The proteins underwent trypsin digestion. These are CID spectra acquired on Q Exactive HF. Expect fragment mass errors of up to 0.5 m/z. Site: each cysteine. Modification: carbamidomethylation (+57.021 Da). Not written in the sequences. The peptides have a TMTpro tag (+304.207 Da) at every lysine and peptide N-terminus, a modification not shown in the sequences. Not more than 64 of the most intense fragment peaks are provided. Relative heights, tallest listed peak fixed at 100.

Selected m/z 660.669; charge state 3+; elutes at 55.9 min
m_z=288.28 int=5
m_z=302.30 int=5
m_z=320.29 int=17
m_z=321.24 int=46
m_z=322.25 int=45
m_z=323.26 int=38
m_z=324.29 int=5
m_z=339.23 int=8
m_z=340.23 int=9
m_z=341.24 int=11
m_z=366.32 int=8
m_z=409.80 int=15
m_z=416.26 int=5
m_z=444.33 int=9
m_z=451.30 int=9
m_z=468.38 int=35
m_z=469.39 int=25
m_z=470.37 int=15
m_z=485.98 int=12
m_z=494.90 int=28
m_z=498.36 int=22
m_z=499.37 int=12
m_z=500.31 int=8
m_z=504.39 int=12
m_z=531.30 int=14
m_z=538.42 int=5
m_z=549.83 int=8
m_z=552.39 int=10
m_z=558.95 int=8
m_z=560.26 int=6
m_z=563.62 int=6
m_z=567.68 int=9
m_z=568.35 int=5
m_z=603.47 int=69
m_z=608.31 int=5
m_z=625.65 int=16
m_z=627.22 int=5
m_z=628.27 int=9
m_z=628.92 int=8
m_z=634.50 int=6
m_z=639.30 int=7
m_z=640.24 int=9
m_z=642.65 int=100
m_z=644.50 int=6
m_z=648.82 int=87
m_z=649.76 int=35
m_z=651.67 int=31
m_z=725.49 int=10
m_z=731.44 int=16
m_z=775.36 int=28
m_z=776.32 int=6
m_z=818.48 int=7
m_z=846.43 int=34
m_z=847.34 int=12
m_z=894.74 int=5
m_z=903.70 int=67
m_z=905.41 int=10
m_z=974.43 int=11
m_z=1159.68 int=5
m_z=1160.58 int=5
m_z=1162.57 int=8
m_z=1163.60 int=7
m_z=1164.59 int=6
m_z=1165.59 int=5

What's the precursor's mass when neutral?
It comes to 1978.985 Da, via (m/z − 1.00728) × 3.

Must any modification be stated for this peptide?
Modifications to report: none.

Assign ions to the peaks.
{"y(2) +IR": 288.28, "y(3) +Q": 416.26, "y(4) +D": 531.30, "y(6) +DE": 775.36, "y(7) +A": 846.43, "y(8) +Q": 974.43, "y(9)^2 +T": 538.42, "y(10) +S": 1162.57, "y(11)^2 +S": 625.65, "b(2) +AQ": 504.39, "b(4) +VQ": 731.44, "b(5) +S": 818.48, "b(5)^2": 409.80, "b(6) +S": 905.41, "b(8)^2 +TQ": 567.68, "b(11)^2 +ADE": 725.49, "b(14)^2 +DQI": 903.70, "b(7)-H2O^2": 494.90, "b(8)-H2O^2": 558.95, "b(9)^2 or b(3)": 603.47, "y(6) iso1": 776.32, "y(7) iso1": 847.34, "y(10) iso1": 1163.60}

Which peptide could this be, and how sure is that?
AQVQSSTQADEDQIR
Estimated probability: 99%

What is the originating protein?
Centrosomal protein of 164 kDa (CEP164, Q9UPV0), residues 675 to 689.

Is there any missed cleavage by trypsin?
None present.

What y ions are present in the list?
y2, y3, y4, y6, y7, y8, y9, y10 and y11.

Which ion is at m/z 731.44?
Ion b(4) is the peak at m/z 731.44: the first 4 residues (AQVQ), charge 1+.